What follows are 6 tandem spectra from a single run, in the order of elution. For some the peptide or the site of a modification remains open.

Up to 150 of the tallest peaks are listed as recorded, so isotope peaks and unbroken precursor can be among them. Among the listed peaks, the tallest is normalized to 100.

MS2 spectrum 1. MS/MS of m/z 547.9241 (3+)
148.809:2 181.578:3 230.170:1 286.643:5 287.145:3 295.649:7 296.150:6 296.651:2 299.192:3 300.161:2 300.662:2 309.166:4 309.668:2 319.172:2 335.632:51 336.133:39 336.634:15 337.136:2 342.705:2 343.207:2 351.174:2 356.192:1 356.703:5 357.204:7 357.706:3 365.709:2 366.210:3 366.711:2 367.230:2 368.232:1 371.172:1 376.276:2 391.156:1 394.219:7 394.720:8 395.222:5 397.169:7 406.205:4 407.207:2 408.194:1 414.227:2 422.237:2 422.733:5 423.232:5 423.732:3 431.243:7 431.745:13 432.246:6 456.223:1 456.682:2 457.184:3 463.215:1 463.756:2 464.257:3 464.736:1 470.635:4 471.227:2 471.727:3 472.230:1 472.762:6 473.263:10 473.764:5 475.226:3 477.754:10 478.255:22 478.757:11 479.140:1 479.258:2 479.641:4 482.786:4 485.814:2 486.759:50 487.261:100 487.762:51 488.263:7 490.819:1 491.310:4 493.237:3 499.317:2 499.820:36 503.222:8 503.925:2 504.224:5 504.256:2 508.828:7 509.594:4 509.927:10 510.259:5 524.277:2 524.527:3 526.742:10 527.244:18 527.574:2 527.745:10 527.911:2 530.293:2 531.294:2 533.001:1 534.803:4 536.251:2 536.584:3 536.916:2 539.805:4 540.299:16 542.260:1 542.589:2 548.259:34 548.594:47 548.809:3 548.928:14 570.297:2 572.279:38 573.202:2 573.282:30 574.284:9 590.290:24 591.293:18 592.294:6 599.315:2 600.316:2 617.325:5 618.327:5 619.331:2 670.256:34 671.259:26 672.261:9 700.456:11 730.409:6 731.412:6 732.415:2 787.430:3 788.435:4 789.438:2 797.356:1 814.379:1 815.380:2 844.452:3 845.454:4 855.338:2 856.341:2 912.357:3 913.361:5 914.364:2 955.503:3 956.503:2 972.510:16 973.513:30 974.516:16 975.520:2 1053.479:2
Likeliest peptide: (+229.16)-HYSLGGQPS(+79.97)SSGR
How sure: 90%
Runners-up: (+229.16)-HYSLGGQPSS(+79.97)SGR (confidence 5%)
Localization is not certain.
Modifications: a TMT 6/10/11-plex tag on the N-terminus and phosphorylation on S9
Formula: C63[13C]4H106N20[15N]O25P
Theoretical neutral mass: 1640.7511 Da
Precursor mass error: -0.4 ppm
Backbone bonds with an ion: 10 of 12
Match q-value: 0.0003
Annotation for the leading candidate:
319.172 → y3
406.205 → y4
573.202 → y5
670.256 → y6
335.632 → y6++
855.338 → y8
912.357 → y9
456.682 → y9++
367.230 → b1
530.293 → b2
617.325 → b3
309.166 → b3++
730.409 → b4
365.709 → b4++
787.430 → b5
394.219 → b5++
844.452 → b6
422.733 → b6++
972.510 → b7
486.759 → b7++
475.226 → y5-H3PO4
572.279 → y6-H3PO4
286.643 → y6-H3PO4++
814.379 → y9-H3PO4
599.315 → b3-H2O
300.161 → b3-H2O++
356.703 → b4-H2O++
477.754 → b7-H2O++
356.192 → LGGQ internal
230.170 → tag ion
287.145 → y6-H3PO4++ 13C
309.668 → b3++ 13C
336.133 → y6++ 13C
336.634 → y6++ 13C2
337.136 → y6++ 13C3
368.232 → b1 13C
407.207 → y4 13C
423.232 → b6++ 13C
423.732 → b6++ 13C2
671.259 → y6 13C
672.261 → y6 13C2
731.412 → b4 13C
732.415 → b4 13C2
856.341 → y8 13C

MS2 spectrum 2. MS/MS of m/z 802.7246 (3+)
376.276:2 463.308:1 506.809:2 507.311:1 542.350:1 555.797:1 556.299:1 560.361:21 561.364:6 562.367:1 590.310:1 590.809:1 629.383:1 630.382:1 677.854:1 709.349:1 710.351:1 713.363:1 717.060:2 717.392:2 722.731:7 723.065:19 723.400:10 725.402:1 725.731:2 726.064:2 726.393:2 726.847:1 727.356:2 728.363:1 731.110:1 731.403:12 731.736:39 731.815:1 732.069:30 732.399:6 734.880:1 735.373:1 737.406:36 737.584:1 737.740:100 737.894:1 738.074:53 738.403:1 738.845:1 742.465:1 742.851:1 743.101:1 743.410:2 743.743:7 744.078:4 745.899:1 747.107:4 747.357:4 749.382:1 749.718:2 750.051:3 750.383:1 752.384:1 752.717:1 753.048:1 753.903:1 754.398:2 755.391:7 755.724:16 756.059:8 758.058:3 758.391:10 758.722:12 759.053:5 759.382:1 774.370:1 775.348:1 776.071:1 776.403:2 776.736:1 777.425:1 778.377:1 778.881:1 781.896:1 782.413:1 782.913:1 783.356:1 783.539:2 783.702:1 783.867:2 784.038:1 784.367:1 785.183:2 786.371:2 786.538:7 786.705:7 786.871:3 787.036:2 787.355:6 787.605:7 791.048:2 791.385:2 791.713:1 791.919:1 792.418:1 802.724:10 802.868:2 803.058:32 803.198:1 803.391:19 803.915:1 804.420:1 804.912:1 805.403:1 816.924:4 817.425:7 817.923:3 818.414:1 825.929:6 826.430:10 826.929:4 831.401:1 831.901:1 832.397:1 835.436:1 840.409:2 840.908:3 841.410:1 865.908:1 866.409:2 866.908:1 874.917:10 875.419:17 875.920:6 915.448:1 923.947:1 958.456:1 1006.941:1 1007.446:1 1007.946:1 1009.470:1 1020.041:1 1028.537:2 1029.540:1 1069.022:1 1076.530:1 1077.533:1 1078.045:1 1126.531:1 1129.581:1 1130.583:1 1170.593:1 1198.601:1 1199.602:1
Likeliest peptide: (+229.16)-TNQNNNITS(+79.97)RNIS(+79.97)PSK(+229.16)
How sure: 70%
Runners-up: (+229.16)-TNQNNNIT(+79.97)SRNIS(+79.97)PSK(+229.16) (confidence 15%)
Localization is not certain.
Annotation for the leading candidate:
376.276 → y1
463.308 → y2
560.361 → y3
727.356 → y4
555.797 → y7++
915.448 → b6
1028.537 → b7
1129.581 → b8
726.847 → b10++
840.409 → b12++
542.350 → y3-H2O
629.383 → y4-H3PO4
709.349 → y4-H2O
742.465 → y5-H3PO4
506.809 → y7-H3PO4++
590.310 → y8-H3PO4++
754.398 → y11-H3PO4++
556.299 → b3-NH3
1198.601 → b9-H3PO4
677.854 → b10-H3PO4++
734.880 → b11-H3PO4++
775.348 → b11-NH3++
831.401 → b12-H2O++
831.901 → b12-NH3++
874.917 → b13-H3PO4++
1006.941 → b15-H2O++
1007.446 → b15-NH3++
802.724 → precursor+++
507.311 → y7-H3PO4++ 13C
561.364 → y3 13C
562.367 → y3 13C2
590.809 → y8-H3PO4++ 13C
630.382 → y4-H3PO4 13C
710.351 → y4-H2O 13C
728.363 → y4 13C
832.397 → b12-NH3++ 13C
840.908 → b12++ 13C
841.410 → b12++ 13C2
875.419 → b13-H3PO4++ 13C
875.920 → b13-H3PO4++ 13C2
1007.946 → b15-NH3++ 13C
1029.540 → b7 13C
1130.583 → b8 13C
1199.602 → b9-H3PO4 13C

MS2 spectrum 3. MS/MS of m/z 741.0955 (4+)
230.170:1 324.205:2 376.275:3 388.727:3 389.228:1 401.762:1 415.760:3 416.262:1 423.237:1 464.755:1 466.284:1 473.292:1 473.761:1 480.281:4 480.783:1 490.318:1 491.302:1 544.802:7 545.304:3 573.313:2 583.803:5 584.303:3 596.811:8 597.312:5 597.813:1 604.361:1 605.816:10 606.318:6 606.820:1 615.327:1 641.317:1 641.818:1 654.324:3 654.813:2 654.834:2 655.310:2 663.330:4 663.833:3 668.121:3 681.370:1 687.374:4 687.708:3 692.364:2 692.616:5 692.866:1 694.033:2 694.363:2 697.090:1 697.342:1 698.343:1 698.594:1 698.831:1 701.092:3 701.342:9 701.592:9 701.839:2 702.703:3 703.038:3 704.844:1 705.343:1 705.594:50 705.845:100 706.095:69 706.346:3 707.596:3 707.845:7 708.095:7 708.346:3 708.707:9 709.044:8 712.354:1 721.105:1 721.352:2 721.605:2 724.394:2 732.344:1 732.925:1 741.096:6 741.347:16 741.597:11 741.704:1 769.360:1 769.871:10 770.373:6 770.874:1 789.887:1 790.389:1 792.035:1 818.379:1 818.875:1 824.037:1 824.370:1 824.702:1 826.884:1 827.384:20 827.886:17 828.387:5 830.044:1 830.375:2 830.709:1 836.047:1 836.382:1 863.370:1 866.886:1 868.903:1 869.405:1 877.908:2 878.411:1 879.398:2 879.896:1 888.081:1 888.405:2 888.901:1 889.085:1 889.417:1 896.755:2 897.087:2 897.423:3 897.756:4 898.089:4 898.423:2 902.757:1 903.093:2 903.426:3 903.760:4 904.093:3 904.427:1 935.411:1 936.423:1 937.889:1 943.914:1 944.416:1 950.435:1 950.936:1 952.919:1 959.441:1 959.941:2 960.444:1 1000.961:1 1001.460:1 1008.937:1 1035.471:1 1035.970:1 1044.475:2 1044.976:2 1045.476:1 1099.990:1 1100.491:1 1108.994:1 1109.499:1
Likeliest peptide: (+229.16)-K(+229.16)NEEEGYDDDTYTS(+79.97)ERDK(+229.16)
How sure: 75%
Runners-up: (+229.16)-K(+229.16)NEEEGYDDDTYT(+79.97)SERDK(+229.16) (confidence 20%)
Localization is not certain.
Annotation for the leading candidate:
376.275 → y1
491.302 → y2
324.205 → y3++
388.727 → y4++
415.760 → b3++
480.281 → b4++
544.802 → b5++
573.313 → b6++
712.354 → b8++
769.871 → b9++
827.384 → b10++
877.908 → b11++
959.441 → b12++
473.292 → y2-H2O
423.237 → y5-H3PO4++
473.761 → y6-H3PO4++
605.816 → y8-H3PO4++
663.330 → y9-H3PO4++
888.405 → y13-H3PO4++
952.919 → y14-H3PO4++
818.379 → b10-H2O++
818.875 → b10-NH3++
868.903 → b11-H2O++
950.435 → b12-H2O++
1000.961 → b13-H2O++
1108.994 → b15-H3PO4++
741.096 → precursor++++
230.170 → tag ion
389.228 → y4++ 13C
416.262 → b3++ 13C
480.783 → b4++ 13C
545.304 → b5++ 13C
606.318 → y8-H3PO4++ 13C
606.820 → y8-H3PO4++ 13C2
663.833 → y9-H3PO4++ 13C
741.347 → precursor++++ 13C
741.597 → precursor++++ 13C2
770.373 → b9++ 13C
770.874 → b9++ 13C2
827.886 → b10++ 13C
828.387 → b10++ 13C2
869.405 → b11-H2O++ 13C
878.411 → b11++ 13C
888.901 → y13-H3PO4++ 13C
950.936 → b12-H2O++ 13C
959.941 → b12++ 13C
960.444 → b12++ 13C2
1001.460 → b13-H2O++ 13C
1109.499 → b15-H3PO4++ 13C

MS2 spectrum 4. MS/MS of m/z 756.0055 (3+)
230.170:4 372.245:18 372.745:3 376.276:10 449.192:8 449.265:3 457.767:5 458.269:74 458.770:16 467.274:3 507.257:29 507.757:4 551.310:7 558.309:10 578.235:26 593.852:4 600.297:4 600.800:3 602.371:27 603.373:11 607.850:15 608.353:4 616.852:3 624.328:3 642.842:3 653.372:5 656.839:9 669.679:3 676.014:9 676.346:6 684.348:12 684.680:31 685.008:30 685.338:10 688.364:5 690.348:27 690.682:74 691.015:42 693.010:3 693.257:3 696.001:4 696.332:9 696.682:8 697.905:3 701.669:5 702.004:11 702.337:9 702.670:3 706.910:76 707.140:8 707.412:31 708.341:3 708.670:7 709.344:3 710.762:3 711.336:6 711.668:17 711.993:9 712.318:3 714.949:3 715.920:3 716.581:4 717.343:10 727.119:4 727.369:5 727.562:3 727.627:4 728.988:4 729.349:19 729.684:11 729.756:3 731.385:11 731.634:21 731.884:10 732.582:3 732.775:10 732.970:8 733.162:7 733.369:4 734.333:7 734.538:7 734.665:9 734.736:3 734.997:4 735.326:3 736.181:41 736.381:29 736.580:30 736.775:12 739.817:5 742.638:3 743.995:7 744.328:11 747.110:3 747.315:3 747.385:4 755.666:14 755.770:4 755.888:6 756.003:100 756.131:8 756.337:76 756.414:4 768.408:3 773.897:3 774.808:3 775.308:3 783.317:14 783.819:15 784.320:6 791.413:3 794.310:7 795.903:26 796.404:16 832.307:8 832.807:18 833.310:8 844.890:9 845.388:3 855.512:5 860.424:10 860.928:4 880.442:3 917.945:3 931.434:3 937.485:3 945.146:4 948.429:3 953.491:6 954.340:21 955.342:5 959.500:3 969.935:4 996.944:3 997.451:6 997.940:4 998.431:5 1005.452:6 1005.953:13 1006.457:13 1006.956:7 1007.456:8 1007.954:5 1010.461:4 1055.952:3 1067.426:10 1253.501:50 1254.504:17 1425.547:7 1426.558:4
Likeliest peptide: (+229.16)-SK(+229.16)S(+79.97)GDWIC(+57.02)TDENC(+57.02)R
How sure: 60%
Runners-up: (+229.16)-S(+79.97)K(+229.16)SGDWIC(+57.02)TDENC(+57.02)R (confidence 40%)
Localization is not certain.
Annotation for the leading candidate:
449.192 → y3
578.235 → y4
693.257 → y5
794.310 → y6
954.340 → y7
1067.426 → y8
1253.501 → y9
1425.547 → y11
507.257 → b5++
600.297 → b6++
656.839 → b7++
844.890 → b10++
372.245 → b3-H3PO4++
458.269 → b5-H3PO4++
551.310 → b6-H3PO4++
607.850 → b7-H3PO4++
795.903 → b10-H3PO4++
860.424 → b11-H3PO4++
756.003 → precursor+++
230.170 → tag ion
372.745 → b3-H3PO4++ 13C
458.770 → b5-H3PO4++ 13C
507.757 → b5++ 13C
600.800 → b6++ 13C
608.353 → b7-H3PO4++ 13C
756.337 → precursor+++ 13C
796.404 → b10-H3PO4++ 13C
845.388 → b10++ 13C
860.928 → b11-H3PO4++ 13C
955.342 → y7 13C
1254.504 → y9 13C
1426.558 → y11 13C

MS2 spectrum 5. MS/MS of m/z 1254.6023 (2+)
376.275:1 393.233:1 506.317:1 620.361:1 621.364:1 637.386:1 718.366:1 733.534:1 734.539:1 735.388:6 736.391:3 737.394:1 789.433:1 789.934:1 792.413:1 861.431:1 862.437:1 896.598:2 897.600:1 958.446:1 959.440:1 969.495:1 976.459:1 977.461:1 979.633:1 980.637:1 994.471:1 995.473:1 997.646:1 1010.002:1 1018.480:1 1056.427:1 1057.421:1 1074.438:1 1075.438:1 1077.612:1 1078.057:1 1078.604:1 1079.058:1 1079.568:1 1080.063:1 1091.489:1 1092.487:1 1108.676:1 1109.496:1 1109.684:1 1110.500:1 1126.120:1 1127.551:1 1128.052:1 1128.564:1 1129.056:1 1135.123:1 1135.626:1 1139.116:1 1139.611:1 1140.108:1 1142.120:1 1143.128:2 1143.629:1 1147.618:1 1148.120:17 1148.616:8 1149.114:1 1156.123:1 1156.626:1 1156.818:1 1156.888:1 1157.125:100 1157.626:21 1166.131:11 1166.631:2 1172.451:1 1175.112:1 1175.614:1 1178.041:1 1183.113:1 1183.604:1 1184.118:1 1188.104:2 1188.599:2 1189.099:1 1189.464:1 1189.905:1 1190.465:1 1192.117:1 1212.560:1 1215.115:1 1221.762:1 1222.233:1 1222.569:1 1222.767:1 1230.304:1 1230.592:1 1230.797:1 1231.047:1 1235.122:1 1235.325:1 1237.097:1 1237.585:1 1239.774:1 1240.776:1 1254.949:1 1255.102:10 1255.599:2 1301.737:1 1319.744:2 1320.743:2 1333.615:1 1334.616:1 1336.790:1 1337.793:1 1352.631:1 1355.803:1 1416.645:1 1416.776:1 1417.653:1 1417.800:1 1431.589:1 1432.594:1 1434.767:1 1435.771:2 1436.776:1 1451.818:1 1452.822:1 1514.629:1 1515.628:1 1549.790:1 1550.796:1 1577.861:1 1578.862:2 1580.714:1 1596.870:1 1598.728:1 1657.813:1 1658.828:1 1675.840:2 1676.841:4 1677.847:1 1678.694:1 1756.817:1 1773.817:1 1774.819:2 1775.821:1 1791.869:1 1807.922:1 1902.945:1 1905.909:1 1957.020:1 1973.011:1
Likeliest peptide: (+229.16)-YINDGS(+79.97)DDLET(+79.97)YK(+229.16)K(+229.16)
How sure: 85%
Runners-up: other (confidence 15%)
Modifications: a TMT 6/10/11-plex tag on the N-terminus, phosphorylation on S6, phosphorylation on T11, a TMT 6/10/11-plex tag on K13 and a TMT 6/10/11-plex tag on K14
Formula: C96[13C]12H171N20[15N]3O40P2
Theoretical neutral mass: 2507.1843 Da
Precursor mass error: +2.3 ppm
Backbone bonds with an ion: 12 of 13
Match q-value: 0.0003
Annotation:
376.275 → y1
733.534 → y2
896.598 → y3
1077.612 → y4
1319.744 → y6
1434.767 → y7
1549.790 → y8
1773.817 → y10
393.233 → b1
506.317 → b2
620.361 → b3
735.388 → b4
792.413 → b5
1074.438 → b7
1189.464 → b8
1431.589 → b10
979.633 → y4-H3PO4
1108.676 → y5-H3PO4
1221.762 → y6-H3PO4
1301.737 → y6-H2O
1336.790 → y7-H3PO4
1451.818 → y8-H3PO4
1675.840 → y10-H3PO4
718.366 → b4-NH3
861.431 → b6-H3PO4
976.459 → b7-H3PO4
1056.427 → b7-H2O
1091.489 → b8-H3PO4
1333.615 → b10-H3PO4
1514.629 → b11-H3PO4
621.364 → b3 13C
734.539 → y2 13C
736.391 → b4 13C
737.394 → b4 13C2
862.437 → b6-H3PO4 13C
897.600 → y3 13C
977.461 → b7-H3PO4 13C
980.637 → y4-H3PO4 13C
1057.421 → b7-H2O 13C
1075.438 → b7 13C
1092.487 → b8-H3PO4 13C
1109.684 → y5-H3PO4 13C
1190.465 → b8 13C
1222.767 → y6-H3PO4 13C
1320.743 → y6 13C
1334.616 → b10-H3PO4 13C
1337.793 → y7-H3PO4 13C
1432.594 → b10 13C
1435.771 → y7 13C
1436.776 → y7 13C2
1452.822 → y8-H3PO4 13C
1774.819 → y10 13C
1775.821 → y10 13C2

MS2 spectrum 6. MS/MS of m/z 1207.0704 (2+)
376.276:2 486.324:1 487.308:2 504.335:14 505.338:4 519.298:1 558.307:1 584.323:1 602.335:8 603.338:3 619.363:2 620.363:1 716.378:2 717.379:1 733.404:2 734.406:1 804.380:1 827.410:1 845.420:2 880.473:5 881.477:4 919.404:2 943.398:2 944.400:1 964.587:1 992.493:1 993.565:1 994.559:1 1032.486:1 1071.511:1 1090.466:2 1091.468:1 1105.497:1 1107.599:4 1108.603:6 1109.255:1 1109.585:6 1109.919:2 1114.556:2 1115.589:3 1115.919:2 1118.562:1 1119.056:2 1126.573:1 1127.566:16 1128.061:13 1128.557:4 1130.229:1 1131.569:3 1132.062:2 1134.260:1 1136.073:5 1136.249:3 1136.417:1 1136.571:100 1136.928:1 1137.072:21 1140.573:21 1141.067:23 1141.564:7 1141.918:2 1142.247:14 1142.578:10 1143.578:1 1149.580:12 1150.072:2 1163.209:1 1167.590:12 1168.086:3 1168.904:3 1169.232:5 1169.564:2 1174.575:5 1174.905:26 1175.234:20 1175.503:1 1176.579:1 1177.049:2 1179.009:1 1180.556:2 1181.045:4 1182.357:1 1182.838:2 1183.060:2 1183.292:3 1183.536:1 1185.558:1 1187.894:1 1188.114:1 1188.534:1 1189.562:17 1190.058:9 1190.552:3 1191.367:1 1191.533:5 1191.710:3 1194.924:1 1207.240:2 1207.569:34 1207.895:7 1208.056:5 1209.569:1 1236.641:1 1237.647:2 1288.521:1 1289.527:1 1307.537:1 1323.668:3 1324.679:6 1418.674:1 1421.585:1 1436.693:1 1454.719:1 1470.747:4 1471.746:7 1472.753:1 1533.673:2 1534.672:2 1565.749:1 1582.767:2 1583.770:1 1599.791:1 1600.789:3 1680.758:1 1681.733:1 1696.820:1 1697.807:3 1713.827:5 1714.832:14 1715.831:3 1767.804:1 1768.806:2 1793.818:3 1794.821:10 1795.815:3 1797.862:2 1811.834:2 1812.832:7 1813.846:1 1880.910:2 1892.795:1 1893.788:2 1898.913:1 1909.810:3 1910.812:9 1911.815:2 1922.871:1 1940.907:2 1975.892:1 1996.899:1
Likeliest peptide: (+229.16)-S(+79.97)TTTNEFSENIFNDQK(+229.16)
How sure: 60%
Runners-up: (+229.16)-STTT(+79.97)NEFSENIFNDQK(+229.16) (confidence 15%); (+229.16)-ST(+79.97)TTNEFSENIFNDQK(+229.16) (confidence 10%); (+229.16)-STT(+79.97)TNEFSENIFNDQK(+229.16) (confidence 10%)
Localization is not certain.
Annotation for the leading candidate:
376.276 → y1
504.335 → y2
619.363 → y3
733.404 → y4
880.473 → y5
993.565 → y6
1107.599 → y7
1236.641 → y8
1323.668 → y9
1470.747 → y10
1599.791 → y11
1713.827 → y12
943.398 → b6
1090.466 → b7
1533.673 → b11
1909.810 → b14
486.324 → y2-H2O
487.308 → y2-NH3
1797.862 → y13-NH3
1898.913 → y14-NH3
602.335 → b4-H3PO4
716.378 → b5-H3PO4
845.420 → b6-H3PO4
992.493 → b7-H3PO4
1288.521 → b9-H2O
1582.767 → b12-H3PO4
1811.834 → b14-H3PO4
1892.795 → b14-NH3
505.338 → y2 13C
603.338 → b4-H3PO4 13C
620.363 → y3 13C
717.379 → b5-H3PO4 13C
734.406 → y4 13C
881.477 → y5 13C
944.400 → b6 13C
1091.468 → b7 13C
1237.647 → y8 13C
1289.527 → b9-H2O 13C
1534.672 → b11 13C
1583.770 → b12-H3PO4 13C
1893.788 → b14-NH3 13C

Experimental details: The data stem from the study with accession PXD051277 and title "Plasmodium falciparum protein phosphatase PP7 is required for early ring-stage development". Sampled organism(s): Plasmodium falciparum 3D7. Proteins were digested with trypsin. The peptide ions were fragmented by CID; the mass spectrometer was Orbitrap Eclipse.